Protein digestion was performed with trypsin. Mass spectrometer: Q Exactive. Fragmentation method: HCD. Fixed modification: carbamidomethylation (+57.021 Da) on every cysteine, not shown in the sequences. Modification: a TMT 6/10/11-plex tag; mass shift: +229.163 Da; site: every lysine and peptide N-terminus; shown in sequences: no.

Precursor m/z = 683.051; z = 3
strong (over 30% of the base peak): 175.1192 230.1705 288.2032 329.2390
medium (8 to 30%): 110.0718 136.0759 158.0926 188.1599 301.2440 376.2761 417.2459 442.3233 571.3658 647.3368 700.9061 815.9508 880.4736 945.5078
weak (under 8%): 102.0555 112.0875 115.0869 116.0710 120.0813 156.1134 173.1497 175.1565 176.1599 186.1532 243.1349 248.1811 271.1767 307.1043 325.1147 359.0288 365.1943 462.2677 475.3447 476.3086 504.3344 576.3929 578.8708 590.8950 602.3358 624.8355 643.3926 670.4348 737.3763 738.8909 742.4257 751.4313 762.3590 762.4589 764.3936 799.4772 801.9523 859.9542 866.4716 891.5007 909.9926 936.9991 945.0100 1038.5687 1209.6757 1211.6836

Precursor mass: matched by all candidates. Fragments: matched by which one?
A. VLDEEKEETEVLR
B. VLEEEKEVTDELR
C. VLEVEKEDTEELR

C

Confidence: near certain
Peak annotations:
- y1, 175.1192
- y2, 288.2032
- y3, 417.2459
- y5, 647.3368
- y6, 762.3590
- y8^2+, 624.8355
- y10^2+, 738.8909
- y12^2+, 859.9542
- b1, 329.2390
- b2, 442.3233
- b3, 571.3658
- b4, 670.4348
- b5, 799.4772
- b6^2+, 578.8708
- b7^2+, 643.3926
- b8^2+, 700.9061
- b9^2+, 751.4313
- b10^2+, 815.9508
- b11^2+, 880.4736
- y1-NH3, 158.0926
- y2-NH3, 271.1767
- b9-H2O^2+, 742.4257
- a1, 301.2440
- int. LE, 243.1349
- int. KED, 602.3358
- imm(E), 102.0555
- imm(R-NH3), 112.0875
- tag ion, 230.1705